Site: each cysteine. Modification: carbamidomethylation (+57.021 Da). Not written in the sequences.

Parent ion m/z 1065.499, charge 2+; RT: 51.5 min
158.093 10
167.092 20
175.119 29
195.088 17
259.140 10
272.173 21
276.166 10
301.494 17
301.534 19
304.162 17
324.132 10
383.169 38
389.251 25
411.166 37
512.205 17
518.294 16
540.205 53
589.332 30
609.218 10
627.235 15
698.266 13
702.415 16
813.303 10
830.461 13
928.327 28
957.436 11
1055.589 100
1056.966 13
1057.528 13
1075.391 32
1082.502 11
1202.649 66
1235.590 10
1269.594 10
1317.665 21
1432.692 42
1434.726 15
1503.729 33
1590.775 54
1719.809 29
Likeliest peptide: TDGHESADDFPQQLAELTR
Estimated confidence: good
Modifications: none | Formula: C89H136N26O35 | Explained intensity: 84% | Bonds covered: 15 of 18 | Stretches of unproven order: T1-D2, G3-H4, P11-Q12
Annotation:
158.093 10 y1-NH3
167.092 20 int GH-CO
175.119 29 y1
195.088 17 int GH
259.140 10 y2-NH3
272.173 21 ?
276.166 10 y2
301.494 17 ?
301.534 19 ?
304.162 17 ?
324.132 10 int GHE
383.169 38 a4
389.251 25 y3
411.166 37 b4
512.205 17 ?
518.294 16 y4
540.205 53 b5
589.332 30 y5
609.218 10 b6-H2O
627.235 15 b6
698.266 13 b7
702.415 16 y6
813.303 10 b8
830.461 13 y7
928.327 28 b9
957.436 11 y17++
1055.589 100 y9
1056.966 13 precursor-NH3++
1057.528 13 ?
1075.391 32 b10
1082.502 11 ?
1202.649 66 y10
1235.590 10 ?
1269.594 10 ?
1317.665 21 y11
1432.692 42 y12
1434.726 15 ?
1503.729 33 y13
1590.775 54 y14
1719.809 29 y15

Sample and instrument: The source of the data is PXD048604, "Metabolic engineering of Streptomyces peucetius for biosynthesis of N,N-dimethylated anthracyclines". Source organism: Streptomyces peucetius subsp. caesius. The peptides come from proteins digested with trypsin. Fragmentation by HCD; spectra measured on Q Exactive HF.